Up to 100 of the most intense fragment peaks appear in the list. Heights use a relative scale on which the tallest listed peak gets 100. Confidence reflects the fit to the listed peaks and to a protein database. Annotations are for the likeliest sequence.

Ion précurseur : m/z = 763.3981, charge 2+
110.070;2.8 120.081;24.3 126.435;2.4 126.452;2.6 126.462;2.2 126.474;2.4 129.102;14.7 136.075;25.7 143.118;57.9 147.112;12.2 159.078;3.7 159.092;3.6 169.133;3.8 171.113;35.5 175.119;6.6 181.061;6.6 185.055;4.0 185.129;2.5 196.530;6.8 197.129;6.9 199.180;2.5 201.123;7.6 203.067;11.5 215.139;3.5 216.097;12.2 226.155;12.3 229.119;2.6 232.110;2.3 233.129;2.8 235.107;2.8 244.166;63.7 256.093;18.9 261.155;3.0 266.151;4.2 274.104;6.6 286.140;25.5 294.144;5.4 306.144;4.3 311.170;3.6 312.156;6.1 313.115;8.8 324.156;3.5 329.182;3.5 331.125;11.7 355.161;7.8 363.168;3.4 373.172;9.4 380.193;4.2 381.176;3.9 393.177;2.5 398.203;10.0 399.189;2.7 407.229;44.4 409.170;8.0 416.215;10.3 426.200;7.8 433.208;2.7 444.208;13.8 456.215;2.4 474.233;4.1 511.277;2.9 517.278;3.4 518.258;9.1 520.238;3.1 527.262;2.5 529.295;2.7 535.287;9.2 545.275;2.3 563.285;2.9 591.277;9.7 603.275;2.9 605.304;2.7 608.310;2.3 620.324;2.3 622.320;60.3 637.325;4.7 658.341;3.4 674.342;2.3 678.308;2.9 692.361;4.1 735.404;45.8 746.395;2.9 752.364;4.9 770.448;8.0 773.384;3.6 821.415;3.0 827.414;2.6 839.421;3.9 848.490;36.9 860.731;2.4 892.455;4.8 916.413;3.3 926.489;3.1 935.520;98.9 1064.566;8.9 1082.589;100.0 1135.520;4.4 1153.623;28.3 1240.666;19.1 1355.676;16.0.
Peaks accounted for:
* 147.112 = y1
* 244.166 = y2
* 407.229 = y3
* 535.287 = y4
* 622.320 = y5
* 735.404 = y6
* 848.490 = y7
* 935.520 = y8
* 1082.589 = y9
* 1153.623 = y10
* 1240.666 = y11
* 1355.676 = y12
* 171.113 = b2
* 286.140 = b3
* 373.172 = b4
* 444.208 = b5
* 591.277 = b6
* 678.308 = b7
* 129.102 = y1-18
* 226.155 = y2-18
* 517.278 = y4-18
* 518.258 = y4-17
* 355.161 = b4-18
* 426.200 = b5-18
* 773.384 = b8-18
* 143.118 = a2
* 416.215 = a5
* 563.285 = a6
* 159.078 = int SA
* 185.055 = int DS-18
* 201.123 = int SL
* 203.067 = int DS
* 216.097 = int SQ
* 229.119 = int LD
* 235.107 = int FS
* 256.093 = int DSA-18
* 274.104 = int DSA
* 306.144 = int SAF
* 311.170 = int LSQ-18
* 329.182 = int LSQ
* 393.177 = int SAFS
* 120.081 = imm. F
* 136.075 = imm. Y
Rank 1: GLDSAFSLLSQYPK, 0.99
Elemental formula: C70H108N16O22
Theoretical neutral mass: 1524.7824 Da
Precursor mass error: -0.5 ppm
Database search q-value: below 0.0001
Protein match: hydroxymethylglutaryl-CoA lyase (SMACR_04155, A0A8S8ZMD5)
Location: 154-167
Precursor neutral mass: 1524.782 Da

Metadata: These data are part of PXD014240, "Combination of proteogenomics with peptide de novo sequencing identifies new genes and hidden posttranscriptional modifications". The sample originates from Sordaria macrospora. Sample conditions: strain: R19027 (wild type); genotype: wild type; genome: PRJNA391581; material: mycelium; time: 7 days; medium: BMM liquid medium; method: trypsin digestion, pH 8. Digestion was done with trypsin.